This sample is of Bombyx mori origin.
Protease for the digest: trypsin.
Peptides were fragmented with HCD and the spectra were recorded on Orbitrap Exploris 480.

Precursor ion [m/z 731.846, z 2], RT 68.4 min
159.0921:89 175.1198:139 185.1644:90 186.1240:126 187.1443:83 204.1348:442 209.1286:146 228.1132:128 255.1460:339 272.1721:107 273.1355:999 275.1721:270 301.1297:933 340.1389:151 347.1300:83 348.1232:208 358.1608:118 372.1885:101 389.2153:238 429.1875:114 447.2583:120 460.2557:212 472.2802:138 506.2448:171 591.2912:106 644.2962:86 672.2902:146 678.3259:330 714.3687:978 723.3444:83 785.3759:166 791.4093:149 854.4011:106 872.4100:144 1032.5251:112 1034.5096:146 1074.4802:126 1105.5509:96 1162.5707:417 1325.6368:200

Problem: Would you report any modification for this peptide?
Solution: Negative.

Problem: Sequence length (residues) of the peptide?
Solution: It has 14 residues.

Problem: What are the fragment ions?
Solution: 204.1348 y2 | 275.1721 y3 | 389.2153 y4 | 460.2557 y5 | 591.2912 y6 | 678.3259 y7 | 791.4093 y8 | 1034.5096 y10 | 1105.5509 y11 | 1162.5707 y12 | 1325.6368 y13 | 301.1297 b2 | 429.1875 b4 | 672.2902 b6 | 785.3759 b7 | 872.4100 b8 | 1074.4802 b10 | 186.1240 y2-H2O | 372.1885 y4-NH3 | 340.1389 b3-H2O | 854.4011 b8-H2O | 273.1355 a2 | 644.2962 a6 | 723.3444 precursor-NH3^2 | 159.0921 imm W

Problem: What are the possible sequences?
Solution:
1. HYGAGWLSMANAGK [almost certain, 99%]

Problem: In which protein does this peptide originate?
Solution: Peptidyl-prolyl cis-trans isomerase (733019, Q1HPL6), residues 118 to 131 (other genes whose proteins hold it: 1).